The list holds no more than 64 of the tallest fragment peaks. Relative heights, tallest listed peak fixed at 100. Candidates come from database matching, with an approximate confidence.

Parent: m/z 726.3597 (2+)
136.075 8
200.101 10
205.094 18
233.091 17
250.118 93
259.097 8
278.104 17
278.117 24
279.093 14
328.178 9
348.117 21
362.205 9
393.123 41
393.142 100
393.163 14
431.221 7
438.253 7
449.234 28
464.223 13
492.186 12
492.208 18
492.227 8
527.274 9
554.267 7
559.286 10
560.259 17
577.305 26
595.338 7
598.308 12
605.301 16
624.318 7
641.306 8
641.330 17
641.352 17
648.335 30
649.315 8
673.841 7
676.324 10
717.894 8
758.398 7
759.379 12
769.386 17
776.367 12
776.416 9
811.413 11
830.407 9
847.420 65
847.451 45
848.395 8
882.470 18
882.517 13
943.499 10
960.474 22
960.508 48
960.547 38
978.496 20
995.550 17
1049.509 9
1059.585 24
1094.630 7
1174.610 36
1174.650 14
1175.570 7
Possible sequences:
* YDRGLLSDEDLR (high)
PTMs: none | Intensity explained: 15% | Source protein: DnaJ homolog subfamily C member 30, mitochondrial (DNAJC30, Q96LL9) | Location: 110-121 | Precursor neutral mass: 1450.705 Da | Order not shown by the fragments: Y1-D2, R3-G4, L6-E9, D10-R12
Peaks accounted for:
136.075 8 Imm-Y
200.101 10 ?
205.094 18 ?
233.091 17 ?
250.118 93 ?
259.097 8 ?
278.104 17 ?
278.117 24 ?
279.093 14 b2
328.178 9 ?
348.117 21 ?
362.205 9 ?
393.123 41 ?
393.142 100 ?
393.163 14 ?
431.221 7 ?
438.253 7 ?
449.234 28 ?
464.223 13 ?
492.186 12 ?
492.208 18 ?
492.227 8 b4
527.274 9 ?
554.267 7 ?
559.286 10 ?
560.259 17 ?
577.305 26 ?
595.338 7 ?
598.308 12 ?
605.301 16 b5
624.318 7 ?
641.306 8 ?
641.330 17 ?
641.352 17 ?
648.335 30 ?
649.315 8 ?
673.841 7 ?
676.324 10 ?
717.894 8 ?
758.398 7 ?
759.379 12 ?
769.386 17 ?
776.367 12 ?
776.416 9 ?
811.413 11 ?
830.407 9 y7-NH3
847.420 65 y7
847.451 45 ?
848.395 8 ?
882.470 18 ?
882.517 13 ?
943.499 10 ?
960.474 22 ?
960.508 48 y8
960.547 38 ?
978.496 20 ?
995.550 17 ?
1049.509 9 b9
1059.585 24 ?
1094.630 7 ?
1174.610 36 ?
1174.650 14 ?
1175.570 7 ?

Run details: The sample was taken from Homo sapiens. Recorded for this sample: material: induced pluripotent stem cells; strain: 32R1-P32. The digestion used trypsin. The mass spectrometer was TripleTOF 5600.